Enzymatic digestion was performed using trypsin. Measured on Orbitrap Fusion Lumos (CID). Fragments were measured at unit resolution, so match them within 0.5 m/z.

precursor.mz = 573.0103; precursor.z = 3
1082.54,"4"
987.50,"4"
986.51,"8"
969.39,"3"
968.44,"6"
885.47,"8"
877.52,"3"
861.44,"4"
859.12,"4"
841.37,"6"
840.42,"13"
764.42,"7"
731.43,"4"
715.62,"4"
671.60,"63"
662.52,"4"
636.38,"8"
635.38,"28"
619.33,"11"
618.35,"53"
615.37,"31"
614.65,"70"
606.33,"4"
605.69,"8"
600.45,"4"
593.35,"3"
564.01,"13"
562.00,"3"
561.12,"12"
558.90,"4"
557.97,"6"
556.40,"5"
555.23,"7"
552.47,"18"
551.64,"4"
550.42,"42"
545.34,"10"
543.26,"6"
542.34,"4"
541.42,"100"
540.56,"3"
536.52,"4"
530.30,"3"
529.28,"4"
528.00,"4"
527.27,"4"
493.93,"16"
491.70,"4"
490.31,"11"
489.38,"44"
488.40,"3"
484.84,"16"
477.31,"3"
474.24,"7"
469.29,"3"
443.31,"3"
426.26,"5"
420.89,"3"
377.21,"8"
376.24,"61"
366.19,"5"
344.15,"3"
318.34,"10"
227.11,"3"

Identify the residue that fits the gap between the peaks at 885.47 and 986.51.
The spacing comes out at 101.04. That corresponds to threonine (T), residue mass 101.05.

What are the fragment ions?
541.42 is b8-H2O 2+, 614.65 is b9 2+, 671.60 is b10 2+, 376.24 is y1, 618.35 is y3, 489.38 is y2, 550.42 is b8 2+, 493.93 is b7 2+, 484.84 is b7-H2O 2+, 619.33 is y3 iso1, 490.31 is y2 iso1, 377.21 is y1 iso1, 986.51 is b7, 885.47 is b6, 543.26 is a3, 366.19 is y4 2+, 731.43 is y4, 1082.54 is b8-NH3, 987.50 is b7 iso1, 600.45 is y3-H2O, 443.31 is b6 2+

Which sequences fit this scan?
(+229.16)-EVLNAETIEIK(+229.16) 0.99